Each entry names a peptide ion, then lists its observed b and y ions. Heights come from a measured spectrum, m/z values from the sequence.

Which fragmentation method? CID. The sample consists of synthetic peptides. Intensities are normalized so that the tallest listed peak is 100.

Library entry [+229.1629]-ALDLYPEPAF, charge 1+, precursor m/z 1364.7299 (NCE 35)
    414.291;2 = b2
    529.318;45 = b3
    560.271;2 = y5
    642.402;35 = b4
    723.335;3 = y6
    805.466;100 = b5
    902.518;4 = b6
    1031.561;52 = b7
    1128.614;2 = b8
    1199.651;22 = b9

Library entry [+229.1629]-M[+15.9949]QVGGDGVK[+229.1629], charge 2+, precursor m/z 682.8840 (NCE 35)
    376.276;15 = y1
    377.206;7 = b1
    475.344;2 = y2
    505.264;6 = b2
    532.366;100 = y3
    604.333;12 = b3
    647.393;4 = y4
    661.354;11 = b4
    704.414;4 = y5
    718.376;2 = b5
    761.435;22 = y6
    833.402;46 = b6
    860.504;8 = y7
    890.424;1 = b7
    988.562;7 = y8
    989.492;8 = b8

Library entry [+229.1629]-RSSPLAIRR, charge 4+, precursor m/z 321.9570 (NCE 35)
    172.452;3 = y4 3+
    175.119;48 = y1
    193.639;14 = b1 2+
    222.656;4 = y3 2+
    237.155;9 = b2 2+
    242.498;13 = y6 3+
    258.174;19 = y4 2+
    271.508;2 = y7 3+
    280.671;43 = b3 2+
    300.519;7 = y8 3+
    314.716;81 = y5 2+
    329.198;4 = b4 2+
    331.220;4 = y2
    363.243;70 = y6 2+
    370.903;100 = b8 3+
    385.740;38 = b5 2+
    386.271;17 = b1
    406.759;11 = y7 2+
    421.258;36 = b6 2+
    444.304;3 = y3
    450.275;12 = y8 2+
    473.303;1 = b2
    477.800;10 = b7 2+
    515.341;3 = y4
    555.851;1 = b8 2+

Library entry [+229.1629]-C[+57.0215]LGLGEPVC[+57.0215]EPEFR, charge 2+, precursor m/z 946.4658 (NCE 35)
    322.187;21 = y2
    390.201;24 = b1
    503.285;15 = b2
    548.283;41 = y4
    560.306;29 = b3
    673.390;27 = b4
    677.325;5 = y5
    730.412;21 = b5
    837.356;11 = y6
    859.455;94 = b6
    936.424;1 = y7
    956.507;4 = b7
    1033.477;100 = y8
    1055.576;15 = b8
    1162.520;8 = y9
    1215.606;8 = b9
    1219.541;40 = y10
    1332.625;9 = y11
    1344.649;38 = b10
    1389.647;29 = y12
    1502.731;17 = y13
    1570.744;14 = b12
    1717.813;5 = b13

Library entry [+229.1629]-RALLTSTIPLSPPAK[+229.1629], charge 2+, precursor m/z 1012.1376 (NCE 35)
    376.276;11 = y1
    386.271;2 = b1
    447.313;4 = y2
    457.308;1 = b2
    526.339;1 = y8 2+
    543.348;1 = b8 2+
    544.366;10 = y3
    570.393;2 = b3
    591.874;1 = b9 2+
    641.418;100 = y4
    683.477;4 = b4
    691.932;3 = b11 2+
    727.445;2 = y12 2+
    728.450;19 = y5
    740.458;2 = b12 2+
    784.524;2 = b5
    788.985;2 = b13 2+
    824.503;2 = b14 2+
    841.534;3 = y6
    871.556;2 = b6
    938.587;79 = y7
    972.604;11 = b7
    1051.671;6 = y8
    1085.688;54 = b8
    1152.719;3 = y9
    1239.751;5 = y10
    1295.825;15 = b10
    1340.799;5 = y11
    1382.857;65 = b11
    1453.883;3 = y12
    1479.910;2 = b12
    1566.967;1 = y13
    1638.004;2 = y14
    1648.000;11 = b14

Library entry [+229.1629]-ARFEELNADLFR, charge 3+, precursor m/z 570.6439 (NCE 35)
    175.119;4 = y1
    229.158;1 = b2 2+
    322.187;1 = y2
    367.213;10 = b4 2+
    431.735;14 = b5 2+
    435.271;31 = y3
    457.308;1 = b2
    488.277;4 = b6 2+
    489.256;3 = y8 2+
    545.298;10 = b7 2+
    550.298;7 = y4
    580.817;4 = b8 2+
    621.336;6 = y5
    638.330;100 = b9 2+
    694.872;16 = b10 2+
    733.419;1 = b4
    735.378;10 = y6
    768.406;9 = b11 2+
    848.462;5 = y7
    862.462;2 = b5
    977.505;3 = y8

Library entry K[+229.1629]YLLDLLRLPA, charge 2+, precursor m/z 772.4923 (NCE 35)
    300.192;7 = y3
    341.734;2 = y6 2+
    456.293;5 = y4
    488.307;9 = b6 2+
    512.332;3 = y9 2+
    521.328;9 = b2
    544.849;6 = b7 2+
    569.377;8 = y5
    593.863;2 = y10 2+
    622.900;59 = b8 2+
    634.413;7 = b3
    679.442;25 = b9 2+
    682.461;81 = y6
    727.968;100 = b10 2+
    747.497;5 = b4
    797.488;7 = y7
    862.524;50 = b5
    910.572;2 = y8
    975.608;3 = b6
    1023.656;5 = y9
    1088.692;7 = b7
    1244.793;25 = b8
    1357.877;1 = b9

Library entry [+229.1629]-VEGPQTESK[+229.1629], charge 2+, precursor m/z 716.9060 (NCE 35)
    329.239;34 = b1
    376.276;50 = y1
    411.232;2 = y5 2+
    458.281;84 = b2
    459.758;5 = y6 2+
    463.308;53 = y2
    488.269;6 = y7 2+
    515.303;36 = b3
    552.790;13 = y8 2+
    592.350;23 = y3
    612.355;13 = b4
    693.398;52 = y4
    740.414;20 = b5
    821.457;10 = y5
    841.462;15 = b6
    918.509;41 = y6
    970.504;33 = b7
    975.531;100 = y7
    1057.536;16 = b8
    1104.573;60 = y8

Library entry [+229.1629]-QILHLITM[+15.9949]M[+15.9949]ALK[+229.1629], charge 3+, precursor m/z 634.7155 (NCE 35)
    361.232;38 = b4 2+
    376.276;38 = y1
    417.774;41 = b5 2+
    427.737;5 = y5 2+
    471.313;3 = b2
    474.316;22 = b6 2+
    478.261;13 = y6 2+
    489.360;32 = y2
    524.839;11 = b7 2+
    534.803;6 = y7 2+
    560.397;100 = y3
    584.397;14 = b3
    591.345;5 = y8 2+
    598.357;19 = b8 2+
    659.875;3 = y9 2+
    671.875;21 = b9 2+
    707.432;51 = y4
    716.417;3 = y10 2+
    721.456;17 = b4
    763.935;8 = b11 2+
    834.540;11 = b5
    854.468;8 = y5
    947.624;16 = b6
    955.515;13 = y6
    1048.672;2 = b7
    1068.599;3 = y7